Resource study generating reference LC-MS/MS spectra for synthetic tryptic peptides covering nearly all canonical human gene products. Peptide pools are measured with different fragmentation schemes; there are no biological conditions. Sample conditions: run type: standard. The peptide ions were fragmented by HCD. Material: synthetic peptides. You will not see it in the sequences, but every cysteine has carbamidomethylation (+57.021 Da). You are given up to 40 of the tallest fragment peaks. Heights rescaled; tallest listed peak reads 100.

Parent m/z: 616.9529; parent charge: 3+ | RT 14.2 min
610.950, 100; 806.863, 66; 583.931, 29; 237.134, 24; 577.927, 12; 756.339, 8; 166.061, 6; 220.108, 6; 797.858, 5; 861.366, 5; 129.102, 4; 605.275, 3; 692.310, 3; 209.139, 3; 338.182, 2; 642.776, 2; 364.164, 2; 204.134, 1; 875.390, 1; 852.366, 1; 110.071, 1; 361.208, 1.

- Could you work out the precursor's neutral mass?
  The neutral mass is 1847.837 Da, from (m/z − 1.00728) × 3.

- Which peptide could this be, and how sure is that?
  * VHTQVRPYECSQCGK (confidence 0.99)

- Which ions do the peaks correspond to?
  imm H at 110.071, y1-H2O at 129.102, y2 at 204.134, a2 at 209.139, b2 at 237.134, b3 at 338.182, b6++ at 361.208, y3 at 364.164, y14+++ at 583.931, precursor-H2O+++ at 610.950, y10++ at 642.776, y11++ at 692.310, y12++ at 756.339, y13-H2O++ at 797.858, y13++ at 806.863, y14++ at 875.390